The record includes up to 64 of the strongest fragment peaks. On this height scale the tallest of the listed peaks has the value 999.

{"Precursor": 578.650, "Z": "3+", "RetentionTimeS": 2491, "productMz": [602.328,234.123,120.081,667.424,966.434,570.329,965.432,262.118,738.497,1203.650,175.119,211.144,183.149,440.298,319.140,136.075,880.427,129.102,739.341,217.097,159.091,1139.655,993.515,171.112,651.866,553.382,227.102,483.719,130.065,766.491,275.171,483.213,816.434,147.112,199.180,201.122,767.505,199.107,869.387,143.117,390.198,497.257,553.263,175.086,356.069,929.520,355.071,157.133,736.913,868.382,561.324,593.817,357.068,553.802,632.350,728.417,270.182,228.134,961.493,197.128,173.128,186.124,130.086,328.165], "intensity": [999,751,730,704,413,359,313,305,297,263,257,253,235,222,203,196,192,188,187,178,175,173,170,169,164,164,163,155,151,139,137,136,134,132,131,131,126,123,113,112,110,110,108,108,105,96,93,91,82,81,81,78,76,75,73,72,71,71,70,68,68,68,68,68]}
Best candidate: NFGLVPLLTM(ox)NNTKR
Estimated confidence: 99%
Molecular formula: C76H128N22O22S; Calculated mass: 1732.9294 Da; Backbone bonds with an ion: 10 of 14; Source protein: NAD(P)H-quinone oxidoreductase subunit 5, chloroplastic (ndhF, P56752); Position in protein: 490-504; Residues the ladder does not order: N1-F2, N11-K14
Assigned peaks: 120.081 imm. F, 175.119 y1, 234.123 a2, 262.118 b2, 270.182 int. GLV, 319.140 b3, 390.198 y6++, 497.257 y8++, 553.802 y9++, 570.329 y10-CH4SO++, 593.817 y10-NH3++, 602.328 y10++, 632.350 y5, 651.866 y11++, 736.913 y13++, 816.434 y7-CH4SO, 880.427 y7, 929.520 y8-CH4SO, 993.515 y8, 1139.655 y10-CH4SO, 1203.650 y10

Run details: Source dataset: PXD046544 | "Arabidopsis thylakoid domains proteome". Species sampled: Arabidopsis thaliana. Conditions of this sample: strain: Col-0; genotype: wild type; material: thylakoid stroma lamellae fraction. Cleavage enzyme: trypsin. The measurements used Q Exactive as the mass spectrometer and HCD for fragmentation.